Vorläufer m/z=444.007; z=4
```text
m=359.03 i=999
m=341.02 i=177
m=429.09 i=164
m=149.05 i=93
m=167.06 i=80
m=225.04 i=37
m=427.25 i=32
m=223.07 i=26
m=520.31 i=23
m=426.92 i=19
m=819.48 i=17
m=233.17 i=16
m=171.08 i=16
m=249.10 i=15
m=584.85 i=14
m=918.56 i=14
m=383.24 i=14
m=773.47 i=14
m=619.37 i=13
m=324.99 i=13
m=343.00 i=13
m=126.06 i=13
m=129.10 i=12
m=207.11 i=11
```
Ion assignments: 383.24 y3 +HVK, 520.31 y4 +H, 619.37 y5 +V, 819.48 y7 +SL, 918.56 y8 +V, 584.85 y10^2 +HI, 129.10 y1-H2O
Possible sequences:
1) ESFIQHIVSLVHHVK (probable, 90%)
Modifications: none
Molecular formula: C82H129N23O21
Cleavages seen: 6 of 14
Source protein: Bcl-2-associated transcription factor 1 (BCLAF1, Q9NYF8)
Observed mass: 1771.999 Da

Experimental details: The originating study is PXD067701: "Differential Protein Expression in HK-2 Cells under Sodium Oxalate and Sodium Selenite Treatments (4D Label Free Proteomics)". Species of origin: Homo sapiens. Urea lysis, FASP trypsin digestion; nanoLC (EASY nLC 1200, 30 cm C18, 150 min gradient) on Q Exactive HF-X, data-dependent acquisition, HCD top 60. Experimental condition: strain: HK-2; material: cells. The proteins were cleaved with trypsin. Fragmentation method: HCD.